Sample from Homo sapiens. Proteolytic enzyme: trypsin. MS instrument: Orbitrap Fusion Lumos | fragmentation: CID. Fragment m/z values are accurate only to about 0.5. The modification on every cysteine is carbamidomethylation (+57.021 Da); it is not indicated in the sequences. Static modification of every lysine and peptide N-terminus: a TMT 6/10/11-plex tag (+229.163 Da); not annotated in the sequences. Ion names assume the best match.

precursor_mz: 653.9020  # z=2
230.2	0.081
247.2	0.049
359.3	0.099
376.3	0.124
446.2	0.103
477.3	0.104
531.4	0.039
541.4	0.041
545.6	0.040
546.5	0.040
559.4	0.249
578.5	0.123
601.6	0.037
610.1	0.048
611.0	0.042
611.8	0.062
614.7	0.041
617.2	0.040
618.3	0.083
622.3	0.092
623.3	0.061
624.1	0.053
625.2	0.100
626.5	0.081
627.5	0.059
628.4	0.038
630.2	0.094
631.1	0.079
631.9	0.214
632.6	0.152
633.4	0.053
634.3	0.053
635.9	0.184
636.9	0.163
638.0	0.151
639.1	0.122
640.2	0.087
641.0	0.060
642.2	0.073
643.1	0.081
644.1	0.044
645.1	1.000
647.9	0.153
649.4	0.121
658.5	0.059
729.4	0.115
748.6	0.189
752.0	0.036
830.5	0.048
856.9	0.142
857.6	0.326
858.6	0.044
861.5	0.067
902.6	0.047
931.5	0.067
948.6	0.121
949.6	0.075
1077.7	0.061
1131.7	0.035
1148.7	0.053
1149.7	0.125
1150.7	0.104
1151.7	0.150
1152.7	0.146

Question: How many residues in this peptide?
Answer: 8 residues in total.

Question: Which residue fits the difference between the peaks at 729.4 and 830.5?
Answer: Gap: 101.1 | Match: threonine (T) | Residue mass: 101.0

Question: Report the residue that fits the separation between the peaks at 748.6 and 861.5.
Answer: The difference is 112.9, which corresponds to leucine or isoleucine (L/I), residue mass 113.1.

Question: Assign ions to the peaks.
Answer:
376.3  y1 +K
477.3  y2 +T
578.5  y3 +T
649.4  y4 +A
748.6  y5 +V
861.5  y6 +I
948.6  y7 +S
446.2  b2 +ES
559.4  b3 +I
658.5  b4 +V
729.4  b5 +A
830.5  b6 +T
541.4  b3-H2O
531.4  a3
359.3  b1 or y1-NH3
645.1  parent-H2O 2+
949.6  y7 isotope

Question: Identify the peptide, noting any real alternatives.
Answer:
1. ESIVATTK - confident